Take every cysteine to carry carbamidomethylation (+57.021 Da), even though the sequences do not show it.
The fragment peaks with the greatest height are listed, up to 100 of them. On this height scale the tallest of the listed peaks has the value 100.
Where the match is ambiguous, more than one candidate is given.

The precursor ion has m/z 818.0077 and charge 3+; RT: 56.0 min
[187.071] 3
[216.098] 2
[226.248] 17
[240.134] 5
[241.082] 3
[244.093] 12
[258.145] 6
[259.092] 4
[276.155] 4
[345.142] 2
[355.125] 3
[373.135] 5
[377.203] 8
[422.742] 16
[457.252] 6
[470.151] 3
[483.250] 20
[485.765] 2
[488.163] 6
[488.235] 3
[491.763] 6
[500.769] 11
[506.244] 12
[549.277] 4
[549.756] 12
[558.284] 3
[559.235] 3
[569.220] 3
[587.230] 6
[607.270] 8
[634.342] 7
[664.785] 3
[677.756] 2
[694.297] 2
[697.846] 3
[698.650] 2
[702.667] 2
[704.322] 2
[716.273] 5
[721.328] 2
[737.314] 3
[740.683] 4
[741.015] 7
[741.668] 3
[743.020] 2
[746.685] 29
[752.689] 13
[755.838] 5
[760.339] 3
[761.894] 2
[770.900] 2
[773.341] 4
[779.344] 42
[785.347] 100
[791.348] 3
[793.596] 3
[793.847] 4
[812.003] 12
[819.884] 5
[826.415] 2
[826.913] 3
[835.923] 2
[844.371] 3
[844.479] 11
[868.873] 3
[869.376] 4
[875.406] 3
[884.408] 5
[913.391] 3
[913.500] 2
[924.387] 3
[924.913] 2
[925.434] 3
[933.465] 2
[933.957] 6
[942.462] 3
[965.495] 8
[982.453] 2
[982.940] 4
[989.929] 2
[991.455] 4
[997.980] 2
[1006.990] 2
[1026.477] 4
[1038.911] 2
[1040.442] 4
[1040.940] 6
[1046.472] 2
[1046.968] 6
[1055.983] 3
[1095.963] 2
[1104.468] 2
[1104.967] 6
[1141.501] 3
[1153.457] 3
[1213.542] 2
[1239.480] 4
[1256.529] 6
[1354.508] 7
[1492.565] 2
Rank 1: GGEEDVEKS[+79.9663]LDDSS[+79.9663]PLKETEK
Assignment confidence: 98%
Could also be: -
Modified residues: phosphorylation on S9 and phosphorylation on S14 | Intensity explained: 60% | Cleavages seen: 16 of 20 | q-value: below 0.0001 | Precursor neutral mass: 2451.001 Da
Peak assignments:
785.347,p-98^3
422.742,y7^2
812.003,p-18^3
244.093,b3
549.756,y9^2
506.244,y4
844.479,y7
500.769,y9-98^2
377.203,y3
607.270,y10^2
1354.508,b12
634.342,y5
457.252,y8-98^2
1256.529,b12-98
587.230,b6
488.163,b5
1104.967,y18^2
1040.940,y17^2 M+1
258.145,y2-18
373.135,b4
716.273,b7
819.884,y14-98^2
884.408,y15-98^2
755.838,y13-98^2
1239.480,b11
1026.477,b10-98
259.092,int EE
991.455,y17-98^2
869.376,y14^2 M+1
276.155,y2
1040.442,y17^2
1141.501,b11-98
187.071,int GE
470.151,b5-18
559.235,a6
913.391,b9-98
868.873,y14^2
924.387,y15-18^2
844.371,b8
241.082,int EE-18
488.235,y4-18
1153.457,b20^2
569.220,b6-18
1055.983,y18-98^2
558.284,y10-98^2
664.785,y11^2
355.125,b4-18
1095.963,y18-18^2
345.142,a4
721.328,y12^2
1104.468,b20-98^2
677.756,b12^2
216.098,a3
1213.542,y10
913.500,y8-98

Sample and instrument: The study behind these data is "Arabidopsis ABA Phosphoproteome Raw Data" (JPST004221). This sample is of Arabidopsis thaliana origin. The sample: strain: Col-0; genotype: wild type; material: root; treatment: abscisic acid (ABA); dose: 50 µM; time: 0 min; extract: phosphopeptide enrichment (HAMMOC). The digesting enzyme was trypsin. Tandem mass spectra were obtained on Q Exactive by means of HCD fragmentation.